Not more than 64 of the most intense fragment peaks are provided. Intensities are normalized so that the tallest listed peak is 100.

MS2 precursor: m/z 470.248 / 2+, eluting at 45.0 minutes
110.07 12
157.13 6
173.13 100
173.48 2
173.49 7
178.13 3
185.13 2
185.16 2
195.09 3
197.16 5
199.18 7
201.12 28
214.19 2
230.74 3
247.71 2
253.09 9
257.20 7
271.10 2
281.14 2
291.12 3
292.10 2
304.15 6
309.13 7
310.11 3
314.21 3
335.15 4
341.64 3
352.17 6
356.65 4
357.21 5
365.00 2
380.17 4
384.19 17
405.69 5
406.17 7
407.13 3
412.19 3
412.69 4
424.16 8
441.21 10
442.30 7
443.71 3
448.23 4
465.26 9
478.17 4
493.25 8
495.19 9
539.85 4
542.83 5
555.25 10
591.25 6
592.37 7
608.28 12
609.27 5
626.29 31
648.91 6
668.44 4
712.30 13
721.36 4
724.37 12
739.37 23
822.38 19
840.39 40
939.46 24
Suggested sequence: SLLANGHDL
Posterior probability: 99%
Chemical formula: C40H66N12O14
Calculated mass: 938.4821 Da
Explained intensity: 51%
Bonds covered: 5 of 8
Organism: Homo sapiens
Residues the ladder does not order: S1-L2, H7-L9
Fragment matches: imm H 110.07, internal LA-CO 157.13, a2 173.13, internal LA 185.13, internal GH 195.09, b2 201.12, internal HD 253.09, internal NGH 309.13, internal GHD 310.11, b3 314.21, internal ANGH 380.17, y3 384.19, internal NGHD 424.16, y4 441.21, y5 555.25, y6-H2O 608.28, y6 626.29, y7-H2O 721.36, y7 739.37

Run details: Species: Homo sapiens. The sample: run type: fraction series; strain: SK-N-MC expressing HLA-A*02:01; material: cells; health: Ewing sarcoma; treatment: untreated; extract: HLA class I peptides (bb7.2 immunoprecipitation); fraction: 8. The workflow contained no protease digestion step. The instrument in this experiment was Orbitrap Fusion.